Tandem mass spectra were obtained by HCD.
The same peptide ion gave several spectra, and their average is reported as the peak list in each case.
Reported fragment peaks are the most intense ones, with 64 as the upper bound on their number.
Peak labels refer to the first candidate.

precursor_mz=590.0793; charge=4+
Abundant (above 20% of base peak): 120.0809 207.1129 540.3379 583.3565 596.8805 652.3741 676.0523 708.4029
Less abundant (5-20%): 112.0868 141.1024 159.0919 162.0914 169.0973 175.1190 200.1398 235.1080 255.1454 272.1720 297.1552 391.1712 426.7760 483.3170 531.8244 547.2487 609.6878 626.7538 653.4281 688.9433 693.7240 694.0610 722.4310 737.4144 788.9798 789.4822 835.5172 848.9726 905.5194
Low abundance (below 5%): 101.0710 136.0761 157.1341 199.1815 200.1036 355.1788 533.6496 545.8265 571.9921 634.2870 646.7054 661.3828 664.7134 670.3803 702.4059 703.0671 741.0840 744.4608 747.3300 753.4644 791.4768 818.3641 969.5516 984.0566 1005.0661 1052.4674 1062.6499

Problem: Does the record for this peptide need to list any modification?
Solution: Yes - a sodium ion in place of a proton on D7.

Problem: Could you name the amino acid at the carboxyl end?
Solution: R (arginine).

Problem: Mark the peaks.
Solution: [(175.12, "y1 +R"), (272.17, "y2 +P"), (583.36, "y5 +PLT"), (426.78, "y7²⁺ +LR"), (483.32, "y8²⁺ +L"), (540.34, "y9²⁺ +N"), (596.88, "y10²⁺ +I"), (653.43, "y11²⁺ +L"), (688.94, "y12²⁺ +A"), (753.46, "y13²⁺ +E"), (788.98, "y14²⁺ +A"), (571.99, "y15³⁺ +D[Cation:Na]"), (609.69, "y16³⁺ +L"), (652.37, "y17³⁺ +Q"), (676.05, "y18³⁺ +A"), (708.40, "y19³⁺ +P"), (737.41, "y20³⁺ +S"), (235.11, "b2 +FS"), (1052.47, "b10"), (255.15, "y2-NH3"), (722.43, "y6-NH3"), (835.52, "y7-NH3"), (1062.65, "y9-NH3"), (531.82, "y9-NH3²⁺"), (744.46, "y13-H2O²⁺"), (848.97, "y15-NH3²⁺"), (905.52, "y16-NH3²⁺"), (969.55, "y17-NH3²⁺"), (1005.07, "y18-NH3²⁺"), (207.11, "a2"), (141.10, "int(PA-CO)"), (169.10, "int(PA)"), (200.10, "int(AQ)"), (297.16, "int(PAQ)"), (547.25, "int(PAQLD[Cation:Na])"), (101.07, "imm(Q)"), (112.09, "imm(R-NH3)"), (120.08, "imm(F)"), (789.48, "y14²⁺ 13C")]

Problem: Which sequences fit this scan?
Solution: {"FSPAQLDAEALINLLRPLTPR plus a sodium ion in place of a proton (+21.982 Da), site not determined": "very high, 99%"}